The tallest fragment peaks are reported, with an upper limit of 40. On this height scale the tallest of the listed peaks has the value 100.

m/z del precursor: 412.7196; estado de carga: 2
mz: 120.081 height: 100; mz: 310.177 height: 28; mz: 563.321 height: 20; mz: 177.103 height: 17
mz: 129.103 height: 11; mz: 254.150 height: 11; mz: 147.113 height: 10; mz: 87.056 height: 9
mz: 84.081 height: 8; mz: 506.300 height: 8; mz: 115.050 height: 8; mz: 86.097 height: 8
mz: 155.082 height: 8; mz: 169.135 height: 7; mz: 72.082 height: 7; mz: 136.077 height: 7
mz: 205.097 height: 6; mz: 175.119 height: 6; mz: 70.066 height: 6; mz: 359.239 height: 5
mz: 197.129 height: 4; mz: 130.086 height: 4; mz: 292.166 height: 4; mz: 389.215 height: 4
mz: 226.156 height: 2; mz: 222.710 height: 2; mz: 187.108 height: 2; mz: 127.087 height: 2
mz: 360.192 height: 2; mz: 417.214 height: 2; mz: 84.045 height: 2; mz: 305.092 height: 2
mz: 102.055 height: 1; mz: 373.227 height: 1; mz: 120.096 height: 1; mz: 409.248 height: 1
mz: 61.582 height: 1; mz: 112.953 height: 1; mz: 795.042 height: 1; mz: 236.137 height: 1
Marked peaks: y1 +K 147.113; y2 +Y 310.177; y3 +V 409.248; y4 +P 506.300; y5 +G 563.321; b2 +GG 115.050; y1-H2O 129.103; y1-NH3 130.086; y2-H2O 292.166; a2 87.056; internal-GP-CO 127.087; internal-GP 155.082; internal-PV-CO 169.135; internal-GF-CO 177.103; internal-PV 197.129; internal-GF 205.097; internal-GPV 254.150; internal-PVY 360.192; internal-GPVY 417.214; imm P 70.066; imm V 72.082; imm K-NH3 84.081; imm F 120.081; imm Y 136.077
Leading candidate: GGFGPVYK
Est. probability: 99%
Modified residues: none | Molecular formula: C40H57N9O10 | Calculated mass: 823.4228 Da | Precursor error: +2.2 ppm | Backbone bonds with an ion: 6 of 7 | Protein: Threonine synthase (SMACR_08873, A0A8S8ZFR0) | Order taken from the database: none

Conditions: Organism: Sordaria macrospora. Sample details: genotype: wild type; medium: SWG medium. The digesting enzyme was trypsin. MS instrument: Q Exactive HF | fragmentation: HCD.